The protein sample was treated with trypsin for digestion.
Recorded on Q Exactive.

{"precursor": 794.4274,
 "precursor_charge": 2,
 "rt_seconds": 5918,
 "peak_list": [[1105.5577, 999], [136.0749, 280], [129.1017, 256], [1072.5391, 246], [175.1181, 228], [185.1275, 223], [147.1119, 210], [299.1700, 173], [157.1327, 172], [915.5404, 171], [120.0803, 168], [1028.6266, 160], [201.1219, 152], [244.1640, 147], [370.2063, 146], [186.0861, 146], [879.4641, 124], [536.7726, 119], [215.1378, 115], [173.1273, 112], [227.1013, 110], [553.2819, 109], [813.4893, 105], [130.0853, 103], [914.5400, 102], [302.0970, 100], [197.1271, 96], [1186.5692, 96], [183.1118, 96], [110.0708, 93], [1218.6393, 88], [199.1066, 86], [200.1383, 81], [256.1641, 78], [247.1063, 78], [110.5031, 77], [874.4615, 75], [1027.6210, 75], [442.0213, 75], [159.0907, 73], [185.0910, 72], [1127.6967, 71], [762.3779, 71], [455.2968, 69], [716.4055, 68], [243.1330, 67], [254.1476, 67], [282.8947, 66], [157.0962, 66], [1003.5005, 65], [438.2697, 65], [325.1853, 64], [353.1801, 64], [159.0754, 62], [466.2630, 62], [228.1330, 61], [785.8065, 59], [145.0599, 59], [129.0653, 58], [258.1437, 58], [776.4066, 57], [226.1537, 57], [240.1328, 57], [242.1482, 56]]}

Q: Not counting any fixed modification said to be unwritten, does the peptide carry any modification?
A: No, none to report.

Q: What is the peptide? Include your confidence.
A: ALANLPEYTQALQR
Chance of being right: 0.99

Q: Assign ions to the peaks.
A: y1 at 175.1181 | y6 at 716.4055 | y7 at 879.4641 | y9 at 1105.5577 | y9^2 at 553.2819 | y10 at 1218.6393 | b2 at 185.1275 | b3 at 256.1641 | b4 at 370.2063 | b4-NH3 at 353.1801 | b5-NH3 at 466.2630 | a2 at 157.1327 | LAN internal at 299.1700 | NLP internal at 325.1853 | immonium Y at 136.0749

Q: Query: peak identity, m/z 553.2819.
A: The peak at m/z 553.2819 belongs to y9^2, i.e. the last 9 residues (PEYTQALQR), charge 2+.

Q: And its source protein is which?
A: Serine--tRNA ligase, mitochondrial (SARS2, A0A671UJA7), residues 131 to 144.